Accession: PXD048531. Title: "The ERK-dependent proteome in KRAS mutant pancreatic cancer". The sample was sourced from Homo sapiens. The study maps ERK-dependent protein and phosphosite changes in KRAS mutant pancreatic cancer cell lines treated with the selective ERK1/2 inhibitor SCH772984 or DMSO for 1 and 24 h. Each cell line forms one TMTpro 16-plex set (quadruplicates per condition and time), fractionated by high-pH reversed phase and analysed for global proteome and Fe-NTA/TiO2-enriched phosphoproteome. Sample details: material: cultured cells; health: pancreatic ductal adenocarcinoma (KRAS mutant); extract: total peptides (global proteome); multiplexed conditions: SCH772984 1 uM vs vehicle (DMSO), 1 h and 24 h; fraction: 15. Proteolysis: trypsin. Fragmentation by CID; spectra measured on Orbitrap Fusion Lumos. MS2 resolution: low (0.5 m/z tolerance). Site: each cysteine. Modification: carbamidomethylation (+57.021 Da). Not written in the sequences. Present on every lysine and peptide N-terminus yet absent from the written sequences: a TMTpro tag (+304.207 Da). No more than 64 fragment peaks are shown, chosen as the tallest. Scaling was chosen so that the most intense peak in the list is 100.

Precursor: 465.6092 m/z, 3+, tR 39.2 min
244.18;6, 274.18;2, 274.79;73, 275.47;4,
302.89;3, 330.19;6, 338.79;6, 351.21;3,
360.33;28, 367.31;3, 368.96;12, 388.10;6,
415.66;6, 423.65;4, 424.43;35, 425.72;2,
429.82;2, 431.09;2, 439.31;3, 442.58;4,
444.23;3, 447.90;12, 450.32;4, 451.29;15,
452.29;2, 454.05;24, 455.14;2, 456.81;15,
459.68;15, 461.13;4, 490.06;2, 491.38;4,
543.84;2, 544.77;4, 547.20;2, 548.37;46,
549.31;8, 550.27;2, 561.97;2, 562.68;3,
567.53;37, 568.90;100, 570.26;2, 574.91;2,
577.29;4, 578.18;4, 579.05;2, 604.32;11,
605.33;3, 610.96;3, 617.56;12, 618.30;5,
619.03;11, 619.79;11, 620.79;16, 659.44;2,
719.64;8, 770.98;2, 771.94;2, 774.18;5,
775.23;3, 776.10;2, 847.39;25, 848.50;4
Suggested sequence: ADLDQPK
Probability: 95%
Modifications: only the fixed ones
Theoretical neutral mass: 1393.8062 Da
Error: -0.3 ppm
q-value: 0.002
Source protein: Torsin-4A (TOR4A, Q9NXH8)
Protein positions: 69-75
Neutral mass: 1393.806 Da
Annotated peaks:
- y(2) 2+, 274.79
- b(4) 2+, 360.33
- b(5) 2+, 424.43
- y(1), 451.29
- y(1) isotope, 452.29
- precursor-H2O 3+, 459.68
- b(2), 491.38
- y(2), 548.37
- y(2) isotope, 549.31
- b(3), 604.32
- b(3) isotope, 605.33
- b(5), 847.39
- b(5) isotope, 848.50